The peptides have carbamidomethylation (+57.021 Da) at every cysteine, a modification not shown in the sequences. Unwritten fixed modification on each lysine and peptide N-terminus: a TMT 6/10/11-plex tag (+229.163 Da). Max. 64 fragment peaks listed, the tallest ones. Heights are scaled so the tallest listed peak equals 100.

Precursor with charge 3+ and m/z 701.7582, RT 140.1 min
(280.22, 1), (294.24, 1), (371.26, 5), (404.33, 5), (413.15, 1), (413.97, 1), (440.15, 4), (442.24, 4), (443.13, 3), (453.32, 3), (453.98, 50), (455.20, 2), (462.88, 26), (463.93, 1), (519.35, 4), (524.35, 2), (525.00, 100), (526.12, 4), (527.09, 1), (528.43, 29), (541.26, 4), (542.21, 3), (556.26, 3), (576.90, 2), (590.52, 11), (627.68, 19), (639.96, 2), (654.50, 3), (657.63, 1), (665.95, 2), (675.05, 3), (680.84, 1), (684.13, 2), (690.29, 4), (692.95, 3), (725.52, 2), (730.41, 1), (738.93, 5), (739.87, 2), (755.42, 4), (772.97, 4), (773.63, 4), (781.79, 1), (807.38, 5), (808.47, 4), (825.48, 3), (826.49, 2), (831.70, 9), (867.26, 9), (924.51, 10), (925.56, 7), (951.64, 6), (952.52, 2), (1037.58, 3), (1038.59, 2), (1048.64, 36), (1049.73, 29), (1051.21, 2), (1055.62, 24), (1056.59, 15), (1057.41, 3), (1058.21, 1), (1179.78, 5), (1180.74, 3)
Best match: GVGLAPTVMPPVTIVAPVR [99%]
Chemical formula: C94[13C]4H168N23[15N]O24S | Error: +1.9 ppm | Share of listed intensity explained: 81% | Bond coverage: 11 of 18 | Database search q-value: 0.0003 | Protein match: Flagellar associated protein (PAPYR_9295, A0ABQ8U8S0) | Protein positions: 936-954 | Organism: Paratrimastix pyriformis | Precursor neutral mass: 2102.253 Da | Residues whose order the peaks leave open: G1-L4, P6-T7, P11-V12, P17-R19
Matched peaks:
  371.26 y3
  442.24 y4
  453.98 b8-H2O++
  462.88 b8++
  519.35 b9-H2O++
  525.00 y10++
  528.43 b9++
  541.26 y5
  556.26 b4
  590.52 y11++
  654.50 y6
  675.05 b12++
  738.93 y14++
  755.42 y7
  772.97 b14-H2O++
  825.48 b7
  831.70 b15++
  867.26 b16++
  924.51 b8
  925.56 b8 isotope
  951.64 y9
  952.52 y9 isotope
  1037.58 b9-H2O
  1038.59 b9-H2O isotope
  1048.64 y10
  1049.73 y10 isotope
  1055.62 b9
  1056.59 b9 isotope
  1179.78 y11
  1180.74 y11 isotope

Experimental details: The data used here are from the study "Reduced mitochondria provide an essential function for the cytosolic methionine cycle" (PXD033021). The origin of the sample is Paratrimastix pyriformis. Sample details: material: cells; tmt channels: differential centrifugation subcellular fractions (LOPIT). Peptides were generated by digestion with trypsin. MS2 spectra: CID, acquired on Orbitrap Fusion. Fragment tolerance: 0.5 m/z.